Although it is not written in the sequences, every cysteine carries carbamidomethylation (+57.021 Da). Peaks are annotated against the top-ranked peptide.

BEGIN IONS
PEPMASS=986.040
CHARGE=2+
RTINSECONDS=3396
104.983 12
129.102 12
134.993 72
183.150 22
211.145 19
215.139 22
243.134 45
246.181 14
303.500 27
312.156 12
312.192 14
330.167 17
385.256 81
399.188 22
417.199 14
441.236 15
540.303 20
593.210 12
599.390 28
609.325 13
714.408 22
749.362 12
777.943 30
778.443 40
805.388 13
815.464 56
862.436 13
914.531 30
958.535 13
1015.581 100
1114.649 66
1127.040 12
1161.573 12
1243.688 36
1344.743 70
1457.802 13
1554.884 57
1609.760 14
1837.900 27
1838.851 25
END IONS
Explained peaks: no ion series assigned
Rank 1: unidentified
Neutral mass: 1970.065 Da

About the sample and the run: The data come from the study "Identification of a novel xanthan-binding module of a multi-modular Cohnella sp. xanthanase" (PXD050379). The sample was prepared from Cohnella sp. A xanthan-degrading Cohnella sp. isolate from spoiled food thickener was grown on LB, glucose mineral medium or xanthan mineral medium. Culture supernatant secretomes (three biological replicates per medium) were compared by label-free proteomics to find xanthan-induced enzymes, leading to the xanthanase CspXan9 and its novel CBM66 xanthan-binding module. Sample details: strain: 56 VKM B-36720; genome: JAZDQE000000000; material: culture supernatant (secretome); extract: in-gel tryptic digest. Enzyme used for proteolysis: trypsin. Instrument = Q Exactive HF; fragmentation = HCD.